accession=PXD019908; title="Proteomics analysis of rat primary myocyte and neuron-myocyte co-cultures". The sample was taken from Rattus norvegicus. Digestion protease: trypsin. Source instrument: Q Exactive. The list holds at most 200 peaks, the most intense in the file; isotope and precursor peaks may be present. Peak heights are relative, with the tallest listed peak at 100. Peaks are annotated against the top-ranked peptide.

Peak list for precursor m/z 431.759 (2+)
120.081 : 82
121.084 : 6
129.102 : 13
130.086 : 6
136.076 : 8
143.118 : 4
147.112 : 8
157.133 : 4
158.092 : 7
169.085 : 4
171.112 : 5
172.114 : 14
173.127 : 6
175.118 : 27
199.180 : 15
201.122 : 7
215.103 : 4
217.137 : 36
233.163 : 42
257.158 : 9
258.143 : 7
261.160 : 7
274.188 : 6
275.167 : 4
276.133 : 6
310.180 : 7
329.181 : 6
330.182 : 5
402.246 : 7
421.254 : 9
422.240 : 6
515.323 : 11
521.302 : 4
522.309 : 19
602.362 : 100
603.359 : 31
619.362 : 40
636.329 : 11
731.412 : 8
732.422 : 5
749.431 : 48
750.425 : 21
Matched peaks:
120.081,F immonium
121.084,F immonium M+1
158.092,y1-NH3
173.127,internal SL-CO
175.118,y1
201.122,internal SL
233.163,a2
257.158,y2-NH3
261.160,b2
274.188,y2
329.181,internal SLQ
402.246,y3
602.362,y5
749.431,y6
Possible identities:
- IFSLQVR: 0.99
Molecular formula: C40H67N11O10; Theoretical neutral mass: 861.5072 Da; Explained intensity: 53%; Cleavages seen: 5 of 6; Neutral mass: 861.503 Da; Residues the ladder does not order: S3-L4